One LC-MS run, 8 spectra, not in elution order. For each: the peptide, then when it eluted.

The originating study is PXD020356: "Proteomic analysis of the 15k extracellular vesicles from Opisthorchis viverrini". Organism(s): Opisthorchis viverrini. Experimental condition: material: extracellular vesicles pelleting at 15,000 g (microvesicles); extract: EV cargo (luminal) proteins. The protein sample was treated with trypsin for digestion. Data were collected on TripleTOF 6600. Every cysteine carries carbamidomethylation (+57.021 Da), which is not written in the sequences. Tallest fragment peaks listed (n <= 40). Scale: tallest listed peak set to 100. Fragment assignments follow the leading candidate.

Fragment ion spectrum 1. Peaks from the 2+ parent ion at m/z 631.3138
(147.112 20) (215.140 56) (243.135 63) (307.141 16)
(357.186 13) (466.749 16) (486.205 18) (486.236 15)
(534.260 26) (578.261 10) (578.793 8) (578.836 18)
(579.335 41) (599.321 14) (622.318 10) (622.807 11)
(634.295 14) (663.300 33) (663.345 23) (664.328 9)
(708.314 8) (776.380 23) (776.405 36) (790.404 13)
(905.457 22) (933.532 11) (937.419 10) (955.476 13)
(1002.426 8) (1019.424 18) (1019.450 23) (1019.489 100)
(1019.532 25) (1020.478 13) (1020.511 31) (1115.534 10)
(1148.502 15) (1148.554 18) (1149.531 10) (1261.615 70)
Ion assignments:
- 1019.49: y8
- 1261.62: prec
- 243.14: b2
- 215.14: a2
- 776.41: y6
- 663.30: y5
- 534.26: y4
- 905.46: y7
- 147.11: y1
- 307.14: y2
- 1148.50: y9
- 955.48: b8
- 622.81: prec-NH3(2+)
Possible identities:
- IENELEQVCK [0.90]
Retention time: 19.4 min

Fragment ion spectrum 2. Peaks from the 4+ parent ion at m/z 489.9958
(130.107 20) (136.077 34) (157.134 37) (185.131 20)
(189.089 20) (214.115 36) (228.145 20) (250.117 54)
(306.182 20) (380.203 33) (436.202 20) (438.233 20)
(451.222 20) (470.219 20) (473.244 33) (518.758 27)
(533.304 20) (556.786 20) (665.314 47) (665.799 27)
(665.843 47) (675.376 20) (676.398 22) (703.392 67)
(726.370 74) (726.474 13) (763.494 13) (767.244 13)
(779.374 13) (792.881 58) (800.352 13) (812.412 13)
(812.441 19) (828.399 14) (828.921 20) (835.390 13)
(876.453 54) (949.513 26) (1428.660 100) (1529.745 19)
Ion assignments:
- 1428.66: y13
- 792.88: y15(2+)
- 665.31: y12(2+)
- 136.08: immonium Y
- 949.51: y9
- 556.79: y10(2+)
- 533.30: y5
- 675.38: y7
- 812.44: y8
- 828.40: y16(2+)
Possible identities:
- ISTAGVVGCYHHAATGTVR [0.99]
Retention time: 18.3 min

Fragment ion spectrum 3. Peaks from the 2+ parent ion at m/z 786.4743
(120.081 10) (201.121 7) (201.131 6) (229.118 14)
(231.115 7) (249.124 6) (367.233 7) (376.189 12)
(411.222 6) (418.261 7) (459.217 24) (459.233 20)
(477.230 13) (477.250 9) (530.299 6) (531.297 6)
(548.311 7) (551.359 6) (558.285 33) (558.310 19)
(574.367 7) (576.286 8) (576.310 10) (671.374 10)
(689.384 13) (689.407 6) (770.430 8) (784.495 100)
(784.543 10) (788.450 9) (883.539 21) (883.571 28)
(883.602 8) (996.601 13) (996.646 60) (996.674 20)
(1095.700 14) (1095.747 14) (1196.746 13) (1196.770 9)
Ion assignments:
- 784.50: y8
- 996.65: y10
- 558.29: b5-H2O
- 883.57: y9
- 459.22: b4-H2O
- 229.12: b2
- 1095.70: y11
- 477.23: b4
- 689.38: b6
- 376.19: b3
- 671.37: b6-H2O
- 120.08: immonium F
- 576.31: b5
- 1196.77: y12
- 788.45: b7
- 770.43: b7-H2O
- 418.26: y4
- 548.31: a5
- 201.12: a2
- 574.37: y6
- 367.23: int VPLG
- 231.12: int FT-H2O
- 551.36: int PLGVLA
- 249.12: int FT
Possible identities:
- DLFTVLVPLGVLASK [0.99]
Retention time: 44.2 min

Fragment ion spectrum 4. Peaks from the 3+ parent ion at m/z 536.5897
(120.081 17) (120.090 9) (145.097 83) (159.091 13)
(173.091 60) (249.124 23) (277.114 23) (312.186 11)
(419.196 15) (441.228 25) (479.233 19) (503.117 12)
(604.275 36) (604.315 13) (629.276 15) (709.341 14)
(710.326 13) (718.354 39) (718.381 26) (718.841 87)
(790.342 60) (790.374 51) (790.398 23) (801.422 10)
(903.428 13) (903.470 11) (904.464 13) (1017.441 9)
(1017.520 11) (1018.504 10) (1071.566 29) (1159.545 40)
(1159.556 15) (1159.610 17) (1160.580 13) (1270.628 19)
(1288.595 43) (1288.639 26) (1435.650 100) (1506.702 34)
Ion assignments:
- 1435.65: y11
- 145.10: a2
- 173.09: b2
- 790.37: y5
- 1288.60: y10
- 718.35: y11(2+)
- 604.28: y4
- 1506.70: y12
- 441.23: y3
- 249.12: int FE-CO
- 277.11: int FE
- 120.08: immonium F
- 1159.56: y9
- 709.34: y11-H2O(2+)
- 903.43: y6
- 159.09: immonium W
Possible identities:
- TAFEAANIWYEHR [0.95]
Retention time: 26.7 min

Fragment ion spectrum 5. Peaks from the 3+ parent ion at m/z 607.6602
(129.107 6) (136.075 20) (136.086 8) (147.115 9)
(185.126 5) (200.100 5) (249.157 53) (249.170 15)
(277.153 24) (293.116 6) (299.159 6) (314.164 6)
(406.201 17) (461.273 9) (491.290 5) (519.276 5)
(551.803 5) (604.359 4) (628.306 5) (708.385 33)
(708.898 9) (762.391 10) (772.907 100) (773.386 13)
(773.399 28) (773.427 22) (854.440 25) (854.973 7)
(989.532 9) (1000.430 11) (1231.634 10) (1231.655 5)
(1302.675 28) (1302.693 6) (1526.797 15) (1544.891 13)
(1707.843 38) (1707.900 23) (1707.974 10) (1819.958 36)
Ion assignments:
- 772.91: y14(2+)
- 249.16: a2
- 708.39: y13(2+)
- 854.44: y15(2+)
- 277.15: b2
- 1707.90: y15
- 136.08: immonium Y
- 406.20: b3
- 1526.80: y14-H2O
- 147.12: y1
- 461.27: y4
- 989.53: y9
- 1302.69: y12
- 551.80: y10(2+)
- 491.29: a4
- 519.28: b4
- 1231.66: y11
Possible identities:
- IYELAEISKPTDSQVK [0.99]
Retention time: 23.2 min

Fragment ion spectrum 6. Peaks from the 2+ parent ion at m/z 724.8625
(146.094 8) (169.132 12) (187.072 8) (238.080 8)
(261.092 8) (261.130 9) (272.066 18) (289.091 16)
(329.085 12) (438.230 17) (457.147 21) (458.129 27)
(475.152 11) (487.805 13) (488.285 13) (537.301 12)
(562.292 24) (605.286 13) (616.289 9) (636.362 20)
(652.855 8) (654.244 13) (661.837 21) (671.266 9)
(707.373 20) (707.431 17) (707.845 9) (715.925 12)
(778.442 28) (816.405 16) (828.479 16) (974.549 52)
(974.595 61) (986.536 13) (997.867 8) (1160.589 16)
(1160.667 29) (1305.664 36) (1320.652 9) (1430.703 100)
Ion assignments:
- 974.55: y9
- 778.44: y7
- 458.13: b4-NH3
- 457.15: b4-H2O
- 636.36: y5
- 272.07: b2-NH3
- 438.23: y3
- 289.09: b2
- 654.24: b6-NH3
- 329.09: b3-NH3
- 537.30: y4
- 475.15: b4
- 671.27: b6
- 1320.65: y12
Possible identities:
- QCGEPVAAVVQYK [0.99]
Retention time: 21.8 min

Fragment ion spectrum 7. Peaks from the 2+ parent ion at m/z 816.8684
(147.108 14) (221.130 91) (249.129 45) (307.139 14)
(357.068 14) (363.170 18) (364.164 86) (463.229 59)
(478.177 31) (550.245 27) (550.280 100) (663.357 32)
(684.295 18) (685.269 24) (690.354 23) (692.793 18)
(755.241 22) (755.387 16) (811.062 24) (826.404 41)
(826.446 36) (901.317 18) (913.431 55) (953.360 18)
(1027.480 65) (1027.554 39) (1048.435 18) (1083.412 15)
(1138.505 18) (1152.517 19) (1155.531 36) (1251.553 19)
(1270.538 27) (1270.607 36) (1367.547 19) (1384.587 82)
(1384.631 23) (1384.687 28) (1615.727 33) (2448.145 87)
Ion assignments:
- 221.13: a2
- 364.16: y3
- 1027.48: y9
- 463.23: y4
- 913.43: y8
- 826.40: y7
- 1155.53: y10
- 663.36: y6
- 1270.54: y11
- 1384.63: y12
- 1152.52: b10-H2O
- 1251.55: b11-H2O
- 1138.51: y10-NH3
- 363.17: b3
- 684.30: y12-NH3(2+)
- 692.79: y12(2+)
- 953.36: b8-NH3
- 307.14: y2
Possible identities:
- TFNDQNSYISVGCK [0.99]
Retention time: 21.7 min

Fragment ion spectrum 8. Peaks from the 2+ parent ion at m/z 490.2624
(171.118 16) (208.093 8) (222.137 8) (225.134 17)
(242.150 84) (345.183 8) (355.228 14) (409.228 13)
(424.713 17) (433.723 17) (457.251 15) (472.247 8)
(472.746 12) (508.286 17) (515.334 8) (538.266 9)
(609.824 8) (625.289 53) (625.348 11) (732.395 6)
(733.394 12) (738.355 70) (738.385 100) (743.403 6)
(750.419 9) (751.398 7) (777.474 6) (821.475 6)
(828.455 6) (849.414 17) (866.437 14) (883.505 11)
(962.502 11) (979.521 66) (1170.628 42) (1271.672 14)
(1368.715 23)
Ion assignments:
- 738.39: y6
- 242.15: b2
- 979.52: prec
- 625.29: y5
- 433.72: y7(2+)
- 849.41: y7-NH3
- 424.71: y7-H2O(2+)
- 355.23: b3
- 866.44: y7
- 538.27: y4
Possible identities:
- LQLSEFSR [0.98]
Retention time: 23.3 min